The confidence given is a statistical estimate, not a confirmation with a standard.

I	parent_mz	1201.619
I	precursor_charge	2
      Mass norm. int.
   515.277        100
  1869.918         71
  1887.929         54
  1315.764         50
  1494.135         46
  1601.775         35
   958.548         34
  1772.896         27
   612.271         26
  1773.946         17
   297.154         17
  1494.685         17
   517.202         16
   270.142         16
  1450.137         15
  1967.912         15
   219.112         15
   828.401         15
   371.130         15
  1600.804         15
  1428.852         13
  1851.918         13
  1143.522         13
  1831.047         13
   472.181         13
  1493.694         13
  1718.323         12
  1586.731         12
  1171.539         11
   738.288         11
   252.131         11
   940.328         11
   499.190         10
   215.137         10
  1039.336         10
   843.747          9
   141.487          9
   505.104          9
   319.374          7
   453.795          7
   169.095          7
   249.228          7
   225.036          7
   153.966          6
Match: unknown
Observed mass: 2401.223 Da

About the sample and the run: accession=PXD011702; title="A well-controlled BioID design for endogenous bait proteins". Sample: Homo sapiens. Recorded for this sample: strain: HCT116; material: cells; treatment: doxorubicin and biotin; dose: doxorubicin 1 µM; biotin 50 µM; time: 24 h; medium: McCoy's 5A with dialyzed FBS; extract: streptavidin enrichment of biotinylated proteins. The proteins were cleaved with trypsin. The experiment used Q Exactive as its mass spectrometer. The peak lists were processed by MaxQuant, which moves fragments of known charge to their 1+ m/z.